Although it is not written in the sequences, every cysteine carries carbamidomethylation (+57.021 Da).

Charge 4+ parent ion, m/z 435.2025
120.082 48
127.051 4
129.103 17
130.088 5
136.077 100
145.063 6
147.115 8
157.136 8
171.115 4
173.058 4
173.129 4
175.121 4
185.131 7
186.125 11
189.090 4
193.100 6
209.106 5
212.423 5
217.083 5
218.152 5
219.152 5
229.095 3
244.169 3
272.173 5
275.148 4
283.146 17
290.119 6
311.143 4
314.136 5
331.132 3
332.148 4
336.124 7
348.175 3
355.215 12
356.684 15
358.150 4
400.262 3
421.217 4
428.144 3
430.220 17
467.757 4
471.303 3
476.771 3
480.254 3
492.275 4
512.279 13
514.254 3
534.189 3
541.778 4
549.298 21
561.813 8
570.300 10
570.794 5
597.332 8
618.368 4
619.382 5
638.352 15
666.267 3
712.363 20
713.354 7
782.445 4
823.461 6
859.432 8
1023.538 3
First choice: DGYSENNVFYGHHAK
Confidence in the match: high, 99%
Theoretical neutral mass: 1736.7543 Da
Error: +15.3 ppm
Cleavages seen: 9 of 14
Source protein: WD repeat-containing protein 1 (WDR1, O75083)
Protein positions: 520-534
Measured neutral mass: 1736.781 Da
Peptide ends: one end was not made by the enzyme
Order taken from the database: D1-G2, S4-V8
Ions assigned:
  136.077 imm Y
  120.082 imm F
  549.298 y5
  712.363 y6
  430.220 y7 2+
  283.146 FY-CO internal
  129.103 y1-H2O
  356.684 y6 2+
  355.215 y3
  147.115 y1
  859.432 y7
  336.124 b3
  145.063 a2
  209.106 HA internal
  218.152 y2
  217.083 SE internal
  130.088 y1-NH3
  311.143 FY internal
  189.090 SE-CO internal
  173.058 b2
  492.275 y4
  275.148 y5 2+
  534.189 b5-H2O
  229.095 NN internal
  348.175 y6-NH3 2+
  331.132 SEN internal

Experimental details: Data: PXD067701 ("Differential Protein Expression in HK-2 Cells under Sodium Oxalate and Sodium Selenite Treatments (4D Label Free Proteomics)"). Organism of origin: Homo sapiens. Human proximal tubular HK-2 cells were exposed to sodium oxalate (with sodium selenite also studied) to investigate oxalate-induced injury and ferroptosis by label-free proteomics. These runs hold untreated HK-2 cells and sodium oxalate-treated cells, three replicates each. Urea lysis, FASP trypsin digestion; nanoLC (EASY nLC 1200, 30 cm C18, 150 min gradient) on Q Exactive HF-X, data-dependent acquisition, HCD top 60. Conditions of this sample: strain: HK-2; material: cells. The digestion used trypsin. Fragmentation used: HCD.